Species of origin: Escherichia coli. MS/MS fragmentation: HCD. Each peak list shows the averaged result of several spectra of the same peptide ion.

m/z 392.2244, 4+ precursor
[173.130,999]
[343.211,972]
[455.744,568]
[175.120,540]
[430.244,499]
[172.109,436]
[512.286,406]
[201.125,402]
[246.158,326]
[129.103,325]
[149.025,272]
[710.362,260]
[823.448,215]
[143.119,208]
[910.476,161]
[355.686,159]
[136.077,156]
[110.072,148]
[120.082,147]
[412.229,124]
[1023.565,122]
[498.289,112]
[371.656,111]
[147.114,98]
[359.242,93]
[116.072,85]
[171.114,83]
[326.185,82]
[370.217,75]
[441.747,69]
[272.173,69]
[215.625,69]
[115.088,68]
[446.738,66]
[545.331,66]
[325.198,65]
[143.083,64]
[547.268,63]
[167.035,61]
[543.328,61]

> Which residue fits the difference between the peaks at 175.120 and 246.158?
The separation is 71.038, consistent with alanine (A) at residue mass 71.037.

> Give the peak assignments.
175.12	y1 +R
246.16	y2 +A
343.21	y3 +P
172.11	y3(2+)
430.24	y4 +S
215.63	y4(2+)
543.33	y5 +L
201.13	b2 +TV
910.48	b8
455.74	b8(2+)
1023.57	b9 +L
512.29	b9(2+)
325.20	y3-H2O
326.19	y3-NH3
412.23	y4-H2O
446.74	b8-H2O(2+)
173.13	a2
110.07	imm. H

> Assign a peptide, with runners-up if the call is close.
TVSSHRLELLSPAR
Confidence: 0.99

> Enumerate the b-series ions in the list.
b2, b8 and b9.

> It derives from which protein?
23S rRNA 5-hydroxycytidine C2501 synthase (rlhA, P76104), residues 2 to 15.

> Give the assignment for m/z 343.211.
m/z 343.211: y3, the last 3 residues (PAR), charge 1+.